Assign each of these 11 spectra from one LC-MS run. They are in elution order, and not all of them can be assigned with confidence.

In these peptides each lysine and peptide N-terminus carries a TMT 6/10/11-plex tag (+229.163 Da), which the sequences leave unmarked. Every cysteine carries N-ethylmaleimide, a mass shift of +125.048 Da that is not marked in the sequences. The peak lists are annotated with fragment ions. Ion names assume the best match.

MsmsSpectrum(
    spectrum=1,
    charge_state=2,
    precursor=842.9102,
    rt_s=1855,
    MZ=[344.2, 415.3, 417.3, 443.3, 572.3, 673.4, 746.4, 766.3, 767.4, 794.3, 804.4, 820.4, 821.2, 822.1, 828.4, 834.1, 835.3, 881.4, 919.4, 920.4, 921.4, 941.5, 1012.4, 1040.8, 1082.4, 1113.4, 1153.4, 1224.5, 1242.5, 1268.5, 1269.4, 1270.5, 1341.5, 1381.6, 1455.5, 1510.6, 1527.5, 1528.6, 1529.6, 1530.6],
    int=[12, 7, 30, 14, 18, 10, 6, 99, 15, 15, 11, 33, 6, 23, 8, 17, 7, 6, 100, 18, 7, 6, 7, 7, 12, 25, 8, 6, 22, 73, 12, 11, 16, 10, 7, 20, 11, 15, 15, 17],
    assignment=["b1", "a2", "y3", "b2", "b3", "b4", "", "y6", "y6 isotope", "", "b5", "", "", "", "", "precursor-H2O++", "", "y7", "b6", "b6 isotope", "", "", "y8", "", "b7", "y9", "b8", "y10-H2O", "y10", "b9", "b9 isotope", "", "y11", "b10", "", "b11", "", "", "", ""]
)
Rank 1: NVETMN[+0.9840]YADIER
Posterior probability: 99%
PTMs: deamidation on N6
Molecular formula: C68[13C]4H114N17[15N]O26S

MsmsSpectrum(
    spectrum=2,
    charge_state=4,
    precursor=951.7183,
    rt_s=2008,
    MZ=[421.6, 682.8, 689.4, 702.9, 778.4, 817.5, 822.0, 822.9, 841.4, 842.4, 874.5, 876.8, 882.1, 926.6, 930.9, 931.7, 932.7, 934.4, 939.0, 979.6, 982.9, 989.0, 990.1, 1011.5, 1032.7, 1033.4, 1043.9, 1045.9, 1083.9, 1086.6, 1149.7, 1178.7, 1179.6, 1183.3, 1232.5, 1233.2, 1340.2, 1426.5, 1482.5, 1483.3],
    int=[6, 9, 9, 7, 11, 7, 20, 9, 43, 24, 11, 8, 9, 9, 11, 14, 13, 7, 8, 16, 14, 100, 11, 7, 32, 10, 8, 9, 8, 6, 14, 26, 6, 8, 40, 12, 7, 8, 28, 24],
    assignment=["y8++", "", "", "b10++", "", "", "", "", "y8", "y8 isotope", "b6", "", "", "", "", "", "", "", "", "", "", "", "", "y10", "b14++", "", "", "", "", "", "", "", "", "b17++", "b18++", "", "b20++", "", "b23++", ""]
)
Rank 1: VSEEAESQ[+0.9840]QWDTSKGDQVSQNGLPAEQGSPR
Posterior probability: 15%
Alternative assignments: VSEEAESQQ[+0.9840]WDTSKGDQVSQNGLPAEQGSPR (15%); VSEEAESQQWDTSKGDQVSQN[+0.9840]GLPAEQGSPR (15%); VSEEAESQQWDTSKGDQ[+0.9840]VSQNGLPAEQGSPR (5%)
Same sequence; the site is what is uncertain.

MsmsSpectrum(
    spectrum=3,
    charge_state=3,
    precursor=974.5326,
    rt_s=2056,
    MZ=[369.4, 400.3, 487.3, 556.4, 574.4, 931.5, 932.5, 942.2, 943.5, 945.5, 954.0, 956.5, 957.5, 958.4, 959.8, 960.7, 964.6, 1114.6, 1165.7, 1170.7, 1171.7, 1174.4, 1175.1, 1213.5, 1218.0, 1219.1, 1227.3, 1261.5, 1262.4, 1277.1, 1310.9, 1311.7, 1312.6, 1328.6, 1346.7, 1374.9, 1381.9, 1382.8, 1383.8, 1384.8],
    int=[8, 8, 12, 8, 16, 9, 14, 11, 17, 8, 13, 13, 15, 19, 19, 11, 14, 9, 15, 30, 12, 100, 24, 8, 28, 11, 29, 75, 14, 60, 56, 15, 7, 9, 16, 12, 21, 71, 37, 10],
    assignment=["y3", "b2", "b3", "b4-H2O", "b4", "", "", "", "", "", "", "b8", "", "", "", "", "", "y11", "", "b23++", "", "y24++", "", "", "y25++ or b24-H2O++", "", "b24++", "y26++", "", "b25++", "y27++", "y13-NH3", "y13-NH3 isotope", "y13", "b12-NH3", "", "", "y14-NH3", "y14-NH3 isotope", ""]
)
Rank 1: AVSSPPTSPRPGSAATISSSASNIVPPR selected as M+1
Posterior probability: 90%
PTMs: only the fixed ones
Molecular formula: C122[13C]4H211N36[15N]O42

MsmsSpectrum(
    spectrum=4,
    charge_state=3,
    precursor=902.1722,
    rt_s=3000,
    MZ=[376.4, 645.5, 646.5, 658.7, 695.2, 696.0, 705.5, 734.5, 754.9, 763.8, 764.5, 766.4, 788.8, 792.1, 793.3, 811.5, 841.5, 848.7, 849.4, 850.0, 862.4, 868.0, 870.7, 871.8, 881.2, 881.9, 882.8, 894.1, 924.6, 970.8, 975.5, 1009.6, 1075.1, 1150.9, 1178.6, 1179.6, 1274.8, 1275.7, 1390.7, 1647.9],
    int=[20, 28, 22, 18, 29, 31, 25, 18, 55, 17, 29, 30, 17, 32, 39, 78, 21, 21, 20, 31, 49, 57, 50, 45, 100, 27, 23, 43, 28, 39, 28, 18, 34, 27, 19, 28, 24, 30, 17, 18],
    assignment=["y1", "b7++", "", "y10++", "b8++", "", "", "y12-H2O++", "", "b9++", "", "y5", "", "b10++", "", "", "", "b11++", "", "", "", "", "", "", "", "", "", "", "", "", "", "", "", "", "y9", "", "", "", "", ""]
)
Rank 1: MEKEELAVHGLLESSSEK selected as M+1
Posterior probability: 85%
PTMs: only the fixed ones
Molecular formula: C109[13C]12H202N25[15N]3O38S

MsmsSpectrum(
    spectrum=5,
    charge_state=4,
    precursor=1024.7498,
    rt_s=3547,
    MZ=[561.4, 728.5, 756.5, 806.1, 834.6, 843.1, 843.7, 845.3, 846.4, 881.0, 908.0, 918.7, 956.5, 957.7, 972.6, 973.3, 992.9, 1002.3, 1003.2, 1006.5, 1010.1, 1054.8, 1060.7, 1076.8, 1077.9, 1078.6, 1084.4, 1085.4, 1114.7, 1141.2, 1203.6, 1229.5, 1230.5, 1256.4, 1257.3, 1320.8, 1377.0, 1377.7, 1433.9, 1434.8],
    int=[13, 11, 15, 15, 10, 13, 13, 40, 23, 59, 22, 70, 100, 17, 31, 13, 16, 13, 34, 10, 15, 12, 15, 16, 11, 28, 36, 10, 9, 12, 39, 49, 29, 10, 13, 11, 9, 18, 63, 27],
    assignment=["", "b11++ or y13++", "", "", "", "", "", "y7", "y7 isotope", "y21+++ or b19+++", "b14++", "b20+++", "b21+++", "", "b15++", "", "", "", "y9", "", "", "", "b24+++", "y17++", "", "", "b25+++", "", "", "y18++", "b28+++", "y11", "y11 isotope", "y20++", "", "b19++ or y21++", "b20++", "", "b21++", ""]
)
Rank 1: THEDTTGQCGAETEEPEKIILPESAPEMPDTR selected as M+1
Posterior probability: 90%
PTMs: only the fixed ones
Molecular formula: C167[13C]8H278N42[15N]2O64S2

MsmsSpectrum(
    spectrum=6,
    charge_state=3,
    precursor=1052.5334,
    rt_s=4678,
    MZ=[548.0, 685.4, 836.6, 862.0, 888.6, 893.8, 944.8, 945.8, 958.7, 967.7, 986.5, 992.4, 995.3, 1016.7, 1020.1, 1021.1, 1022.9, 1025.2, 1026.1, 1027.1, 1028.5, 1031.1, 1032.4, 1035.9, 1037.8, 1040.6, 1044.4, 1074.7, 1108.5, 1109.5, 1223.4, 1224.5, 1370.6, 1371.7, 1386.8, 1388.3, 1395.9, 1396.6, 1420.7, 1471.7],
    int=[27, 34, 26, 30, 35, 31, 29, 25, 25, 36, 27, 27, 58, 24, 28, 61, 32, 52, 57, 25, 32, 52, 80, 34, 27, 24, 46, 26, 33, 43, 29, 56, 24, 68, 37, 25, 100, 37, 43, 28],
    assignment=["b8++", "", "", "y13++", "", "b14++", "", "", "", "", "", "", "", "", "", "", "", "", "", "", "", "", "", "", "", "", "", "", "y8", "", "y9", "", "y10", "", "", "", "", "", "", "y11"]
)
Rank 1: HPNGTQETILLNHTFN[+0.9840]ETQIEWFR
Posterior probability: 40%
Alternative assignments: HPNGTQETILLNHTFNETQ[+0.9840]IEWFR (10%)
Same sequence; the site is what is uncertain.

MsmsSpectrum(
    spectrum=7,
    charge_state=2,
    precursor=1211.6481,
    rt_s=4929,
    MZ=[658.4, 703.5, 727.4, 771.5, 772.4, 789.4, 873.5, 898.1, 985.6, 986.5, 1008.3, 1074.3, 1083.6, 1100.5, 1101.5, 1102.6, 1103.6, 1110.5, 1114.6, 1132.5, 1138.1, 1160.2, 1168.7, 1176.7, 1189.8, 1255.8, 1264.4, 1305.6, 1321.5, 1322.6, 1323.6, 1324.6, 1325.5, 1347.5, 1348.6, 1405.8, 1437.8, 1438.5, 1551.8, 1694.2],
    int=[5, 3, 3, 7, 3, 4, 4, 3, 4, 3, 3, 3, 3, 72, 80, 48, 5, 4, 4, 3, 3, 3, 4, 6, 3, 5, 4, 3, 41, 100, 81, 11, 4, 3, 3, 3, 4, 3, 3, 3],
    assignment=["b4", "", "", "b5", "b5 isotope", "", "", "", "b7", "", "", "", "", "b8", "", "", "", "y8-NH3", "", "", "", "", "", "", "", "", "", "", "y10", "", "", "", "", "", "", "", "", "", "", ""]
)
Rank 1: ELADITLDPPPNCSAGPK selected as M+1
Posterior probability: 60%

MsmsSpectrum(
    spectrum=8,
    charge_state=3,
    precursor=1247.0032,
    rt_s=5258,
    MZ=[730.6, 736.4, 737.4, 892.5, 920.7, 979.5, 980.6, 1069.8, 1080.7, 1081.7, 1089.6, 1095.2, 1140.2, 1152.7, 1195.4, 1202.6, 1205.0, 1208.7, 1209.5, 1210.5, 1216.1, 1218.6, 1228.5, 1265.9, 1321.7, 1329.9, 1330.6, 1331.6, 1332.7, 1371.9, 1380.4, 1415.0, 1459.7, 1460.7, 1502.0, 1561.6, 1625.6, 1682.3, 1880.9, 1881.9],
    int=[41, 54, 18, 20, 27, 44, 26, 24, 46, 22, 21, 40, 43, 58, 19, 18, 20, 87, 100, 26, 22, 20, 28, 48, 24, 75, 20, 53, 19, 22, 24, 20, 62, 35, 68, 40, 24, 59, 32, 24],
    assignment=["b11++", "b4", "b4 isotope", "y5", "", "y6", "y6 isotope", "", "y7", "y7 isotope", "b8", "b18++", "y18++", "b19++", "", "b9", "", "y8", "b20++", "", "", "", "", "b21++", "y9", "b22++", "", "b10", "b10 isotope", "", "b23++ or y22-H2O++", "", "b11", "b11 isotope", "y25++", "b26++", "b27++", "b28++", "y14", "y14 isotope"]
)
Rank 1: QHLQPGAQLEQPTSISEDDLIQTSFQQLK selected as M+1
Posterior probability: 95%
PTMs: only the fixed ones
Molecular formula: C158[13C]8H267N41[15N]2O54

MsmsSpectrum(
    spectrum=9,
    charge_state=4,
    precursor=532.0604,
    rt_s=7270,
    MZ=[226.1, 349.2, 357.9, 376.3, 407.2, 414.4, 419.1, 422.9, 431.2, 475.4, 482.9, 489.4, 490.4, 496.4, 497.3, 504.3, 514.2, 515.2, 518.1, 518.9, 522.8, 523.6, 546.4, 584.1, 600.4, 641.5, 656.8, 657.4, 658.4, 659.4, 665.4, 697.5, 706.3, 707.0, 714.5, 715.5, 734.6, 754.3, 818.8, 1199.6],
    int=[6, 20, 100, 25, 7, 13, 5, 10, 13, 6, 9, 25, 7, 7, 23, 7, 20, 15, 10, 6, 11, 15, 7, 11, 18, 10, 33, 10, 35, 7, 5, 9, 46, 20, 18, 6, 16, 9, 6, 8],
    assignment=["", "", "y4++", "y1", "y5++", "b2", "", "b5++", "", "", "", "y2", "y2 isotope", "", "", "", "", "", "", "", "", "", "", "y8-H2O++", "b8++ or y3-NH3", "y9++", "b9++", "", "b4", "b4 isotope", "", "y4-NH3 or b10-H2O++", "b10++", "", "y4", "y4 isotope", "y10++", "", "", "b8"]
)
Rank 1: ALPFWN[-17.0265]EEIVPQIK
Posterior probability: 70%

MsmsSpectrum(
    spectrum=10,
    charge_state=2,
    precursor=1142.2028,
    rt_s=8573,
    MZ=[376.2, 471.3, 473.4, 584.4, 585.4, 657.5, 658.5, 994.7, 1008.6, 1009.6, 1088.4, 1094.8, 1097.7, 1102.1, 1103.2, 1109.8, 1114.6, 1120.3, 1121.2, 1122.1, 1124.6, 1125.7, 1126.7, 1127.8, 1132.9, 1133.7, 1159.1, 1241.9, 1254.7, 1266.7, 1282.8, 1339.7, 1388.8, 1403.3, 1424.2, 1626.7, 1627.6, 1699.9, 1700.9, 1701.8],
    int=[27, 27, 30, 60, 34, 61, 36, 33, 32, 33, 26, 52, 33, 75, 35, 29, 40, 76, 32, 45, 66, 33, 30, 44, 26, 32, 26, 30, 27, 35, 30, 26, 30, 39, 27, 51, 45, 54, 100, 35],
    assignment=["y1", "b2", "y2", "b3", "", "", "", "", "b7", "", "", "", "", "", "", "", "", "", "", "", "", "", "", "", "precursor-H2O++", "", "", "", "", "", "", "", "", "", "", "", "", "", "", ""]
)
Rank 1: QLLPTLLQGPSIFTAPK selected as M+1
Posterior probability: 40%
Alternative assignments: EIKQLLREASAALQVR (15%)
The evidence is split between these peptides.

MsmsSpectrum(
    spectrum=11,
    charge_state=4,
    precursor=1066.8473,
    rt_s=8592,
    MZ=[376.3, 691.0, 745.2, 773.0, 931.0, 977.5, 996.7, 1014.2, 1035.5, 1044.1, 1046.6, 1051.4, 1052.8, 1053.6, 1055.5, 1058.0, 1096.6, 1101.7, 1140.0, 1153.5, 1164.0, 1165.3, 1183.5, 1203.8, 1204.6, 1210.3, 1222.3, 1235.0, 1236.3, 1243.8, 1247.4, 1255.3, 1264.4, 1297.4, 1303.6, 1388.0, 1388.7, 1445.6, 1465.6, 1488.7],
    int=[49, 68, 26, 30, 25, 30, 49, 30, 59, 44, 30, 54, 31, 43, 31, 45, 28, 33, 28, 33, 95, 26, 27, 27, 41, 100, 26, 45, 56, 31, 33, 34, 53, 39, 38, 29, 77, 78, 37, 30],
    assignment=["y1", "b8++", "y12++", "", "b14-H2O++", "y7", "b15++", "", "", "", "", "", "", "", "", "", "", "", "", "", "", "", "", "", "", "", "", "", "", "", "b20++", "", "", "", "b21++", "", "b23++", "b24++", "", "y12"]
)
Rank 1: FAAEEFKVPAATSAIITN[+0.9840]DGIGINPAQTAGNVFLK
Posterior probability: 55%
Alternative assignments: FAAEEFKVPAATSAIITNDGIGIN[+0.9840]PAQTAGNVFLK (10%)
Same sequence; the site is what is uncertain.

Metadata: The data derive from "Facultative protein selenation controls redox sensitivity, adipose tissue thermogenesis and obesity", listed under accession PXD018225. The sample derives from Mus musculus. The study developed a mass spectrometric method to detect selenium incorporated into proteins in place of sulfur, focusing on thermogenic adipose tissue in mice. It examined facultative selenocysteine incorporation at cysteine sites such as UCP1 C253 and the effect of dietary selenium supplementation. Protease: trypsin. Mass spectrometer: LTQ Orbitrap Velos. Fragmentation method: CID. Fragment masses are of low resolution, good to about 0.5 m/z.